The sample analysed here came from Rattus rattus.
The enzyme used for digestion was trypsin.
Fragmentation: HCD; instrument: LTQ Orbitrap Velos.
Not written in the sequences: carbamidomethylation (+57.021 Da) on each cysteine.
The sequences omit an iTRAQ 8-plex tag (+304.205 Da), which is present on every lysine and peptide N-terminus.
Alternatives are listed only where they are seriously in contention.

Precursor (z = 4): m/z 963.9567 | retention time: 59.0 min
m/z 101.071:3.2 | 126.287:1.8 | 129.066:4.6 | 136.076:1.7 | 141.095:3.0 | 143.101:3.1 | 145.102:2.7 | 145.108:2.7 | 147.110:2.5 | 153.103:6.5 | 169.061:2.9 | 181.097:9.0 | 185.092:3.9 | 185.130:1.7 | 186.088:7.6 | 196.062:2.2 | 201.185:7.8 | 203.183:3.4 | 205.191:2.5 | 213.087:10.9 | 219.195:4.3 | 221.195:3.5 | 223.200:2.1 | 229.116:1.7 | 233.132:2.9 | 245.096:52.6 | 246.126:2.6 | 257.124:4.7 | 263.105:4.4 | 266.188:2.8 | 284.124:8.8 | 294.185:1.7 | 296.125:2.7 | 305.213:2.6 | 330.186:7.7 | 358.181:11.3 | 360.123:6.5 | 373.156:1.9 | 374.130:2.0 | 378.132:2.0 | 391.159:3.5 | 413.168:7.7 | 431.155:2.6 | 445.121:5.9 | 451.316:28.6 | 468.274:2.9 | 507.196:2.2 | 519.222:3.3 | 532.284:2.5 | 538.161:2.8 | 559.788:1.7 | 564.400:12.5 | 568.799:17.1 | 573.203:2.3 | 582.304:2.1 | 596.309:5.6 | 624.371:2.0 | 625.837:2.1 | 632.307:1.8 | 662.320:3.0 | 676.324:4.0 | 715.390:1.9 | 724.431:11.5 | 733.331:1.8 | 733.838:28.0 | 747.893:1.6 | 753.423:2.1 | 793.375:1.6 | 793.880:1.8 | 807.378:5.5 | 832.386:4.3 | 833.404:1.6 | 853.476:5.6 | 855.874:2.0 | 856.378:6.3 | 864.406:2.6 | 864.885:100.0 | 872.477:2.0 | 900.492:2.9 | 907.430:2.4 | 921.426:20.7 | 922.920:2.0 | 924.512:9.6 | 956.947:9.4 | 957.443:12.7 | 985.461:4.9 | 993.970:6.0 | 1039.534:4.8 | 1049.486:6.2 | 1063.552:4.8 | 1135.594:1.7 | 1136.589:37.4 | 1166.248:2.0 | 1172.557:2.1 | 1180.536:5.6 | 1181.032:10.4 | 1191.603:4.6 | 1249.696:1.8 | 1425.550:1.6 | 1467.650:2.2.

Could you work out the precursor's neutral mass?
Neutral mass = 4 × (m/z − 1.00728) = 3851.798 Da.

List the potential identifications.
YREFYQCDFDIAGQFDPM(ox)IPDAECLK, probability 0.99

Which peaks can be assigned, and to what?
864.89 [b10^2+], 245.10 [int PM(ox)], 1136.59 [y7], 451.32 [y1], 733.84 [b8^2+], 921.43 [b11^2+], 568.80 [y7^2+], 957.44 [b12^2+ 13C], 564.40 [y2], 724.43 [y3], 358.18 [int PM(ox)I], 213.09 [int DP], 1181.03 [b16^2+ 13C], 924.51 [y5], 956.95 [b12^2+], 284.12 [int PDA], 413.17 [int PDAE], 186.09 [int GQ], 360.12 [int DPM(ox)], 856.38 [b10-NH3^2+], 1049.49 [b14^2+], 853.48 [y4], 596.31 [b6^2+], 1180.54 [b16^2+], 807.38 [b9^2+], 985.46 [b13^2+], 1039.53 [y6], 1063.55 [b5], 257.12 [int AGQ], 129.07 [int AG], 1191.60 [b6], 263.11 [int DF], 676.32 [b7^2+], 185.09 [int DP-CO], 391.16 [int QFD], 101.07 [imm(Q)], 900.49 [b4], 468.27 [b1], 538.16 [int CDFD], 305.21 [intact tag], 532.28 [b5^2+], 573.20 [int PDAEC], 507.20 [int FDPM(ox)], 753.42 [b3], 855.87 [b10-H2O^2+], 378.13 [int DFD], 624.37 [b2], 1249.70 [y8], 229.12 [int DI], 559.79 [y7-H2O^2+], 136.08 [imm(Y)], 185.13 [int IA]

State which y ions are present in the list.
y1, y2, y3, y4, y5, y6, y7 and y8.